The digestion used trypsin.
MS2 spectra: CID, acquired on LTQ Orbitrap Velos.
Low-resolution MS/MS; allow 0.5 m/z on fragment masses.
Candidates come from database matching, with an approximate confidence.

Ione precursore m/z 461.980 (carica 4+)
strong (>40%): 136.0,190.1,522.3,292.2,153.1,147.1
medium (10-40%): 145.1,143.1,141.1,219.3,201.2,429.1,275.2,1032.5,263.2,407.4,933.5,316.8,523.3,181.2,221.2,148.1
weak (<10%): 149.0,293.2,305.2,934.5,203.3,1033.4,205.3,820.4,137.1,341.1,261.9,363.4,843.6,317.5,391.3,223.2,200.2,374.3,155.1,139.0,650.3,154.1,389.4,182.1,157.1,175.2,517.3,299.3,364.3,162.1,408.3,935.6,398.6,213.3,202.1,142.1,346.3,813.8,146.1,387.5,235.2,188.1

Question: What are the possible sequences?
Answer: [+42.0106]-M[+15.9949]DDREDLVYQAK[+304.2054]
Probability: 95%

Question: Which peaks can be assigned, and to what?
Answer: immonium Y = 136.0; b2++ = 153.1; a1 = 162.1; b1 = 190.1; y2++ = 261.9; b2 = 305.2; y4++ = 407.4; y2 = 522.3; y2 isotope = 523.3; b6 = 820.4; b7 = 933.5; b7 isotope = 934.5; b8 = 1032.5; b8 isotope = 1033.4